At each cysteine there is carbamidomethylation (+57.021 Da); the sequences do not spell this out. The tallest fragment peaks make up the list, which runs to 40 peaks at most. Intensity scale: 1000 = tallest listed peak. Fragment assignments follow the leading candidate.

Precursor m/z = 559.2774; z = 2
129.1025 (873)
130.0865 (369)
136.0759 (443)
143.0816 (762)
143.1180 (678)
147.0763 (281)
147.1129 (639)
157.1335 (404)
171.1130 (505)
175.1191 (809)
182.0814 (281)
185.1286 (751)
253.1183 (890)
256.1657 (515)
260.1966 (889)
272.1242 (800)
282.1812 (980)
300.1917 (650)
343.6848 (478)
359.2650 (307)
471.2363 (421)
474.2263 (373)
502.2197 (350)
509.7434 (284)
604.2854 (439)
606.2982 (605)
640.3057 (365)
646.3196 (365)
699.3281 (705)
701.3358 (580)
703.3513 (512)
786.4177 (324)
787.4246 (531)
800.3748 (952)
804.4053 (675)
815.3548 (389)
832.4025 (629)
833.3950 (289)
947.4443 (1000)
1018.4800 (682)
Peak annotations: {"147.1129": "y1+", "699.3281": "y7+", "800.3748": "y8+", "947.4443": "y9+", "474.2263": "y9++", "1018.4800": "y10+", "509.7434": "y10++", "171.1130": "b2+", "815.3548": "b8+", "129.1025": "y1-H2O+", "130.0865": "y1-NH3+", "646.3196": "b7-H2O+", "143.1180": "a2+"}
Leading candidate: VAFTGSTEVGK and a sodium ion in place of a proton (+21.982 Da), position not fixed by the fragments, probability 90%
Protein match: Aldehyde dehydrogenase 1A1 (ALDH1A1, P00352)
Residues: 242-252
Neutral mass: 1116.540 Da

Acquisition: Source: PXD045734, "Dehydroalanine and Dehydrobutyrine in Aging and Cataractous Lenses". The sample under study is from Homo sapiens. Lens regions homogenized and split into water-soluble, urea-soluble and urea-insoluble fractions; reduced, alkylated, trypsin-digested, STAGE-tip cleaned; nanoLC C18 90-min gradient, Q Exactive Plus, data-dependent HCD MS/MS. Conditions of this sample: material: lens fiber cells; extract: urea-insoluble fraction. Protease for the digest: trypsin. The peptide ions were fragmented by HCD.